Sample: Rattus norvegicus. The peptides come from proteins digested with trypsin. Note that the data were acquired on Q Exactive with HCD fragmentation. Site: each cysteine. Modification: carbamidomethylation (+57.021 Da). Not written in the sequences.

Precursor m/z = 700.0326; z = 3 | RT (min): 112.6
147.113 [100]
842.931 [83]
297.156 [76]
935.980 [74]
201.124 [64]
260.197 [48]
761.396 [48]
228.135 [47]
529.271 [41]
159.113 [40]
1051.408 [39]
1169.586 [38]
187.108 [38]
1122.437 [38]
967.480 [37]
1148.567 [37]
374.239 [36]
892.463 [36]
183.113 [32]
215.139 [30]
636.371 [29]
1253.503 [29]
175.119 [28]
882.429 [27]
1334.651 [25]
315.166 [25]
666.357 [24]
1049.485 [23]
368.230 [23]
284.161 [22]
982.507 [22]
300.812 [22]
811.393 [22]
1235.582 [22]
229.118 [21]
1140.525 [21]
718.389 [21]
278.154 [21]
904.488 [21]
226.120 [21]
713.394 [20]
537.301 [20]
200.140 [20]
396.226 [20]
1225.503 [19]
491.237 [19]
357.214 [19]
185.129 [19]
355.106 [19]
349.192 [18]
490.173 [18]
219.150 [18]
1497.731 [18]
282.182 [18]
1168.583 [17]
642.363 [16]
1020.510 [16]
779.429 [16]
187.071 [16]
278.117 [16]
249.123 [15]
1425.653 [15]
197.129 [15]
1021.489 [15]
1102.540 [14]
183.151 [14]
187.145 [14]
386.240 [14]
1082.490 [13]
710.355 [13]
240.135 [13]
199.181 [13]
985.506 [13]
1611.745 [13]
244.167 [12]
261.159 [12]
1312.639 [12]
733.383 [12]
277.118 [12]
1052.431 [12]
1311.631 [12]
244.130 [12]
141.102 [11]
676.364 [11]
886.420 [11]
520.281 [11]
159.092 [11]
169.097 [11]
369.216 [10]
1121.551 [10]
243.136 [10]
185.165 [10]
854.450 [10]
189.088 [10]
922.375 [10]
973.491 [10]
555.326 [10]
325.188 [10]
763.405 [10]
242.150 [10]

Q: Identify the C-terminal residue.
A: K (lysine).

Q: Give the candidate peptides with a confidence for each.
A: AGVSVYGIIRDSEDVYNLK, probability 99%

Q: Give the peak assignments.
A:
y1 147.11
a3 200.14
internal-GVS-18 226.12
b3 228.14
internal-GVS 244.13
y2 260.20
b4-18 297.16
b4 315.17
y3-17 357.21
y3 374.24
b5-18 396.23
y4-17 520.28
y4 537.30
y5 636.37
y6-18 733.38
y13^2+ 761.40
y14^2+ 842.93
y15^2+ 892.46
y16^2+ 935.98
y8 967.48
y17^2+ 985.51
y9 1082.49
y11-17 1334.65

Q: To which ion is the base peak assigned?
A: m/z 147.113 is assigned as y1, that is, the last residue (K), charge 1+.

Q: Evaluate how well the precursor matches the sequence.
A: Theoretical m/z 700.0320; mass error +0.8 ppm.

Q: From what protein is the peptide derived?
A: Carboxymethylenebutenolidase homolog (Cmbl, Q7TP52), residues 150 to 168.

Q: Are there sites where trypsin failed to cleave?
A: The count is 1, after R10.